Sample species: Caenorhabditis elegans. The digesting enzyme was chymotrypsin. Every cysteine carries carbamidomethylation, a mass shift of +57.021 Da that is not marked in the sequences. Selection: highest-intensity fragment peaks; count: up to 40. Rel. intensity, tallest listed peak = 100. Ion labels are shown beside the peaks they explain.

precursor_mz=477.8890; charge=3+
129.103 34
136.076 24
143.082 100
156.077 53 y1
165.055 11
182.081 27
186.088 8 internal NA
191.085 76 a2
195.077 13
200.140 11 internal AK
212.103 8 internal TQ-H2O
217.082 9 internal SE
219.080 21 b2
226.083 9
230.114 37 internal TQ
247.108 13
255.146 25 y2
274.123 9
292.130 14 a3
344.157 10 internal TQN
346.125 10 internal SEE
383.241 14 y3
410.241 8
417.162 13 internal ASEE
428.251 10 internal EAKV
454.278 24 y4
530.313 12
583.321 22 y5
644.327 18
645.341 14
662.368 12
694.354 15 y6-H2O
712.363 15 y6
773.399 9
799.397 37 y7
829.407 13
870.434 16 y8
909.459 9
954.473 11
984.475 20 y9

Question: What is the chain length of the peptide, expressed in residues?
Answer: Length: 13 residues.

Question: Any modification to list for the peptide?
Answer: The answer is no.

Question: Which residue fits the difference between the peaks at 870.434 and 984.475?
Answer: Taking the difference yields 114.041, in agreement with asparagine (N), residue mass 114.043.

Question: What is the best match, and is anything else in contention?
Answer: SMTQNASEEAKVH (secure, 99%)

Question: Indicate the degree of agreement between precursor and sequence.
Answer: m/z calculated: 477.8893. Resulting error: -0.6 ppm.

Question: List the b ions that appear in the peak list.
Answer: b2.